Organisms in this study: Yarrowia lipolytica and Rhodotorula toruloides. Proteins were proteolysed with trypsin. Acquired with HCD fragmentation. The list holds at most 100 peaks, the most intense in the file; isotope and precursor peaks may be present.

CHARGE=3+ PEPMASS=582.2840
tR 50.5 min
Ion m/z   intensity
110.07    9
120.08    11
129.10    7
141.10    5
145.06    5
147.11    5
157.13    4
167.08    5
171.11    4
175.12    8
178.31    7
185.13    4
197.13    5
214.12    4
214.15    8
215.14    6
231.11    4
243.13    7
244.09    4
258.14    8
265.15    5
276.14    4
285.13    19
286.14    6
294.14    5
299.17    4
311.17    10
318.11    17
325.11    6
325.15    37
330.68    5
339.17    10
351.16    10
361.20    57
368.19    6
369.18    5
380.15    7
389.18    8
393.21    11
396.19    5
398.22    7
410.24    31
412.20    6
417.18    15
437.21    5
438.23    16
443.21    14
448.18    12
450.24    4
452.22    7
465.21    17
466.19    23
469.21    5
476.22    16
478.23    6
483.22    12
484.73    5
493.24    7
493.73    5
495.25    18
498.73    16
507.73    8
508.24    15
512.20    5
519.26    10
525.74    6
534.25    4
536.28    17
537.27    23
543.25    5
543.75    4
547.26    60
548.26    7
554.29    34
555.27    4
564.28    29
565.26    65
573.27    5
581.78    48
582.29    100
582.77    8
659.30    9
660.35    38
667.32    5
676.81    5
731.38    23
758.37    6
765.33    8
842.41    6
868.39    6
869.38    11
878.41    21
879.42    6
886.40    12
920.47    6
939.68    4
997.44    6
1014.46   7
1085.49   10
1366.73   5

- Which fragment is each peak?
  y(4) 547.26
y(2) 361.20
y(5) 660.35
y(6) 731.38
b(9)-H2O++ 498.73
y(3) 476.22
b(8) 886.40
immonium F 120.08
b(8)-NH3 869.38
b(10) 1085.49
immonium H 110.07
y(1) 175.12
b(9)++ 507.73
y(4) isotope 548.26
b(9) 1014.46
b(9)-NH3 997.44
b(8)-H2O 868.39
y(7)-NH3 842.41
b(6)-NH3 667.32
y(12)-H2O++ 676.81
b(10)++ 543.25
y(5)++ 330.68
y(10)-NH3++ 573.27
b(10)-H2O++ 534.25
b(2) 276.14
b(10)++ isotope 543.75

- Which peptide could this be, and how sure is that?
  QFVHATSDQALADWR
Estimated confidence: 99%
Other candidates: none found

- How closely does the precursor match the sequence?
  The mass error is -1.6 ppm, as the calculated m/z is 582.2849.

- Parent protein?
  chitin synthase (AAT19DRAFT_8908, A0A2T0AIQ8, Rhodotorula toruloides), residues 69 to 83 (shared; other genes: 2).

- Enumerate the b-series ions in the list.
  b2, b8, b9 and b10.

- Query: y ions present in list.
  y1, y2, y3, y4, y5 and y6.